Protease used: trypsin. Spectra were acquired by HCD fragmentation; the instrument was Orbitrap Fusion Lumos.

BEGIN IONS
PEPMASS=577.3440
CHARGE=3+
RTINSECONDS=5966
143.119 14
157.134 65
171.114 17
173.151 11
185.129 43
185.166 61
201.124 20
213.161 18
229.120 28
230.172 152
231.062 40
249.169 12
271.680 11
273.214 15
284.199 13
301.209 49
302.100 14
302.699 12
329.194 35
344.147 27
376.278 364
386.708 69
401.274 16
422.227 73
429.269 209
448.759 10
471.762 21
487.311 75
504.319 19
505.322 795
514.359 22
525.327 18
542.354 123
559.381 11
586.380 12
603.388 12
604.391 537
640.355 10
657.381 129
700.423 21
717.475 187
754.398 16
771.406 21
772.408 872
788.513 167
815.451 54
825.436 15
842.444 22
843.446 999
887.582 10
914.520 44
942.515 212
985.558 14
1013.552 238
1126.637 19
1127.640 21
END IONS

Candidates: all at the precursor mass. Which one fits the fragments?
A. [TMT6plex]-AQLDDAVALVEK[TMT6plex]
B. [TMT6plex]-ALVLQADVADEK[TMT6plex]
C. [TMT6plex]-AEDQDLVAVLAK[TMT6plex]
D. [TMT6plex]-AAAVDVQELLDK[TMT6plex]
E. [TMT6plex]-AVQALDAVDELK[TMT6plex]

A, sequence [TMT6plex]-AQLDDAVALVEK[TMT6plex]. The matched b and y ions number 16 for A, 3 for B, 2 for C, 9 for D and 2 for E.

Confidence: near certain, 99%
Fragment annotation:
AV-CO internal	143.119
AL-CO internal	157.134
AV internal	171.114
AL internal	185.129
LV-CO internal	185.166
LD-CO internal	201.124
LV internal	213.161
LD internal	229.120
whole tag	230.172
DD internal	231.062
a1	273.214
VAL internal	284.199
b1	301.209
DDA internal	302.100
y3 2+	302.699
LDD internal	344.147
y1	376.278
a2	401.274
b2	429.269
y2-H2O	487.311
y2	505.322
a3	514.359
b3-NH3	525.327
b3	542.354
y3-H2O	586.380
y3	604.391
b4-NH3	640.355
b4	657.381
y4	717.475
b5-H2O	754.398
b5	772.408
y5	788.513
a6	815.451
b6-H2O	825.436
b6	843.446
y6	887.582
a7	914.520
b7	942.515
a8	985.558
b8	1013.552
b9	1126.637
b9 iso1	1127.640